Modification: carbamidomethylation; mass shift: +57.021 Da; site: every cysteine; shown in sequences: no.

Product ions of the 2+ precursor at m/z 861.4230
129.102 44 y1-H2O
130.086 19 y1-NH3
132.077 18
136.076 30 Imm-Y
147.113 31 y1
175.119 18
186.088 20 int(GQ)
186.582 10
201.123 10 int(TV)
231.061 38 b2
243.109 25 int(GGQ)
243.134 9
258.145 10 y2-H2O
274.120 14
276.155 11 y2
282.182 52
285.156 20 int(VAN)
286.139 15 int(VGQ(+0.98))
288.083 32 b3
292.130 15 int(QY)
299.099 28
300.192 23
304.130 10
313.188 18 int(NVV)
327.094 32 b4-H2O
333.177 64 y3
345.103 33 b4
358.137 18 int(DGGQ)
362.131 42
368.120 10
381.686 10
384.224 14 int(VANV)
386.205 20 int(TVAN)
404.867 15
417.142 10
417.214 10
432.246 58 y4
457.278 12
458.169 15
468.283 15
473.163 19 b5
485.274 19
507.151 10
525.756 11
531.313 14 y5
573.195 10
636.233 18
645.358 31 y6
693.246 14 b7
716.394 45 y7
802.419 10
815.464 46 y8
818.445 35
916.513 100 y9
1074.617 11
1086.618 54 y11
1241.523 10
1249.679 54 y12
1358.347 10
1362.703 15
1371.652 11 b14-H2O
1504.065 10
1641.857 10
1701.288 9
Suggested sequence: DDGGQYGITVANVVGQ(+0.98)K
P(correct): 99%
Molecular formula: C73H116N20O28 | Monoisotopic mass: 1720.8268 Da | Share of listed intensity explained: 65% | Backbone bonds with an ion: 15 of 16 | From protein: Titin (TTN, Q8WZ42) | Organism: Homo sapiens | Precursor neutral mass: 1720.831 Da | Order not fixed by the main ion series: none

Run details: The sample under study is from Homo sapiens. Experimental condition: clinical group: histologically normal; time: adult; material: heart; extract: basic reversed-phase peptide fractionation; method: basic reversed-phase fractionation, LTQ Orbitrap Elite; fraction: 13. Digest: trypsin. The method of fragmentation was HCD.